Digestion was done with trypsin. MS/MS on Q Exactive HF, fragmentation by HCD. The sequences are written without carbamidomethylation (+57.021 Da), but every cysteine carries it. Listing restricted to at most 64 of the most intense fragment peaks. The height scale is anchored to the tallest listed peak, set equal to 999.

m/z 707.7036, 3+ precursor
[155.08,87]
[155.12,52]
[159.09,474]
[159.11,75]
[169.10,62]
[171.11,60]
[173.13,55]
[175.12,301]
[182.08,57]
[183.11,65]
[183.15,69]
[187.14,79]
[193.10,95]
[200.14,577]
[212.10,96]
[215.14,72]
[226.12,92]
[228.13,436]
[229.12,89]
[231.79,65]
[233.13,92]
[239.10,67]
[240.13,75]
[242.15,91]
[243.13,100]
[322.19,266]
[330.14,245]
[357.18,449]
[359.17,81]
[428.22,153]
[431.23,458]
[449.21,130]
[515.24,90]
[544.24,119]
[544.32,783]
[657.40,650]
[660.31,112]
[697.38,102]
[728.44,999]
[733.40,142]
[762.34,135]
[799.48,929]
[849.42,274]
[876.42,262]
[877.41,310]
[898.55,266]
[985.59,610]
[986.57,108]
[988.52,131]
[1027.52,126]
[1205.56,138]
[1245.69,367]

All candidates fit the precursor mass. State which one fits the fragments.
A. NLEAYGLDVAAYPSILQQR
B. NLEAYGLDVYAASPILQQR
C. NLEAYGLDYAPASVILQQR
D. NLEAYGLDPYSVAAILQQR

D.

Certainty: confident
Peaks accounted for: 171.11 [internal-GL], 175.12 [y1], 200.14 [a2], 215.14 [internal-LE-CO], 228.13 [b2], 229.12 [internal-LD], 242.15 [internal-LQ], 243.13 [internal-LE], 357.18 [b3], 428.22 [b4], 431.23 [y3], 449.21 [internal-YGLD], 544.32 [y4], 657.40 [y5], 728.44 [y6], 799.48 [y7], 876.42 [b8], 898.55 [y8], 985.59 [y9], 1205.56 [b11-H2O], 1245.69 [y11]